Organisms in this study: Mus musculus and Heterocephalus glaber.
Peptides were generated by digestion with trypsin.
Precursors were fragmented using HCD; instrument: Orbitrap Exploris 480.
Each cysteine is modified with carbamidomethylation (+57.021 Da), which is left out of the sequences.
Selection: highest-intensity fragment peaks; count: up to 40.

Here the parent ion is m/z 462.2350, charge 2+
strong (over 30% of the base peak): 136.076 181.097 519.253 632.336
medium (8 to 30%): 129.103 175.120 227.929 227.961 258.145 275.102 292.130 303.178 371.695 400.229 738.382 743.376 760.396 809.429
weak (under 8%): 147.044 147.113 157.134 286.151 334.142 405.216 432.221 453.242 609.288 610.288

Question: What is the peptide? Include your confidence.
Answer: YQISEQR, probability 0.99

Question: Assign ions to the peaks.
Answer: 632.336 y5; 136.076 immonium Y; 519.253 y4; 743.376 y6-NH3; 292.130 b2; 303.178 y2; 371.695 y6-H2O(2+); 760.396 y6; 175.120 y1; 275.102 b2-NH3; 405.216 b3; 286.151 y2-NH3; 432.221 y3

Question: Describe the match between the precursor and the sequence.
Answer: The error is +5.0 ppm relative to the theoretical m/z of 462.2327.

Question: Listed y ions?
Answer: y1, y2, y3, y4, y5 and y6.

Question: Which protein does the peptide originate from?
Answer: 60S ribosomal protein L6 (RPL6, G5AKV6, Heterocephalus glaber), residues 239 to 245 (shared; other genes: 3).